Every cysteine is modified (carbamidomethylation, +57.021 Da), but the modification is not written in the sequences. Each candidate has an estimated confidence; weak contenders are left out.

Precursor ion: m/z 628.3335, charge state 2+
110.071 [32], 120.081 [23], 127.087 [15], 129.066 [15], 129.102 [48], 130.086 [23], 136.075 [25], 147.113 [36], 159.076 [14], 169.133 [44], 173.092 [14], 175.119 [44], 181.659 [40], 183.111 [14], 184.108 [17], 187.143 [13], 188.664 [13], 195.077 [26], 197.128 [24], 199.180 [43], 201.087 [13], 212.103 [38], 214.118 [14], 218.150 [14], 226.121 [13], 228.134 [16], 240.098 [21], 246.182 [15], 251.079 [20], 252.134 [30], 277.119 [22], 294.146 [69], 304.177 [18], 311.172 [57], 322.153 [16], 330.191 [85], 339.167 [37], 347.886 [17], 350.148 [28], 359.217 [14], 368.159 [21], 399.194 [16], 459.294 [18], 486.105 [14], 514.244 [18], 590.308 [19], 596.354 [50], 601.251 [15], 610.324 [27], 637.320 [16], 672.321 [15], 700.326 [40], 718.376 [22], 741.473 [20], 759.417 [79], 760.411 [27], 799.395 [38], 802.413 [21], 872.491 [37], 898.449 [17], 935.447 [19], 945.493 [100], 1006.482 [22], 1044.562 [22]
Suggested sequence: NPVWYHNVVK
Confidence: high
Competing matches: n/a
Mods: none | Formula: C60H86N16O14 | Calculated mass: 1254.6509 Da | Precursor mass error: +1.2 ppm | Explained intensity: 40% | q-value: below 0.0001 | Protein's organism: Mycobacterium tuberculosis | Precursor neutral mass: 1254.652 Da | Residues the ladder does not order: N1-P2, N7-V8
Assigned peaks: 110.071 (imm. H), 129.102 (y1-H2O), 130.086 (y1-NH3), 136.075 (imm. Y), 147.113 (y1), 184.108 (a2), 195.077 (b2-NH3), 212.103 (b2), 246.182 (y2), 294.146 (b3-NH3), 311.172 (b3), 399.194 (b6++), 459.294 (y4), 514.244 (internal-YHNV), 596.354 (y5), 601.251 (internal-WYHN), 759.417 (y6), 945.493 (y7), 1044.562 (y8)

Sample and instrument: Sample organism: Mycobacterium tuberculosis H37Rv. The digest was prepared with trypsin. Instrument: Orbitrap Eclipse.